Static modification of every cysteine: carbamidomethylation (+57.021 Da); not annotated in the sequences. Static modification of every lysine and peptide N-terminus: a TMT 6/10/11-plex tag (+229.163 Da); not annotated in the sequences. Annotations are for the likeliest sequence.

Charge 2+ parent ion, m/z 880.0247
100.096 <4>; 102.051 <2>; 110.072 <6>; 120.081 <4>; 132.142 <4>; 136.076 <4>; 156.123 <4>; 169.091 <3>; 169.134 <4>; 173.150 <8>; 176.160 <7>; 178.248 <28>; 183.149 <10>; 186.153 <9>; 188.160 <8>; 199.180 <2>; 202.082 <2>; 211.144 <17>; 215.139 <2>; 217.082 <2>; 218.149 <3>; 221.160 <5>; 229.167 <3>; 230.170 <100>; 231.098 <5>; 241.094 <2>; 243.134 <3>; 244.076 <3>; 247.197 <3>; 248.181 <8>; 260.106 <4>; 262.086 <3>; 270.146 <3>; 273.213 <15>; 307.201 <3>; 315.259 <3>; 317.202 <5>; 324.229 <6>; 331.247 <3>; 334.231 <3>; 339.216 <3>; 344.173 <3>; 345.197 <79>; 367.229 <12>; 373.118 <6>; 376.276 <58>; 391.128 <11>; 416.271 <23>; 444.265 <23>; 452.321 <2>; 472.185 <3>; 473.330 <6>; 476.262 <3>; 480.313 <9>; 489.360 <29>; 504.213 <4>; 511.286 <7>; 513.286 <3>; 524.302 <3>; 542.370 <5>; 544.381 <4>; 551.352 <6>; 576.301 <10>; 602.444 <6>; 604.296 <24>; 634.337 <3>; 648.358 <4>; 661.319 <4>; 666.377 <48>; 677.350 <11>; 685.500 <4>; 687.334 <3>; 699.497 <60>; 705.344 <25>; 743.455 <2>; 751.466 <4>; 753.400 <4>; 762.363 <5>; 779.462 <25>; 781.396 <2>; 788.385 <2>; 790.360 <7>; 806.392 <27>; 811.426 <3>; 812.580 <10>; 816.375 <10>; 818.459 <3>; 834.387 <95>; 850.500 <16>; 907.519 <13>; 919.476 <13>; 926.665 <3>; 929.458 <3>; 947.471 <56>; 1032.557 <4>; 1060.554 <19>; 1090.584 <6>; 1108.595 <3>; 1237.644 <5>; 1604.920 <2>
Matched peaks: LP-CO internal at 183.149 | LP internal at 211.144 | EL-CO internal at 215.139 | tag ion at 230.170 | TE internal at 231.098 | EL internal at 243.134 | CT-H2O internal at 244.076 | VC internal at 260.106 | CT internal at 262.086 | a1 at 317.202 | LLP internal at 324.229 | b1 at 345.197 | CTE-H2O internal at 373.118 | y1 at 376.276 | CTE internal at 391.128 | a2 at 416.271 | b2 at 444.265 | y2 at 489.360 | CTEL internal at 504.213 | a3 at 576.301 | y3 at 602.444 | b3 at 604.296 | a4 at 677.350 | b4-H2O at 687.334 | y4 at 699.497 | b4 at 705.344 | a5 at 806.392 | y5 at 812.580 | b5-H2O at 816.375 | b5 at 834.387 | a6 at 919.476 | b6-H2O at 929.458 | b6 at 947.471 | a7 at 1032.557 | b7 at 1060.554
What it could be: {"DVCTELLPLIK": 0.99}
Modifications: only the fixed ones; Theoretical neutral mass: 1758.0367 Da; Share of listed intensity explained: 66%; Protein match: Carbonyl reductase [NADPH] 1 (CBR1, P16152); Residues: 120-130; Protein's organism: Homo sapiens; Observed mass: 1758.035 Da; Residues whose order the peaks leave open: none

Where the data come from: Species: Homo sapiens. Experimental condition: material: secretome (cell culture supernatant). Proteolysis: trypsin. Instrument used: Q Exactive.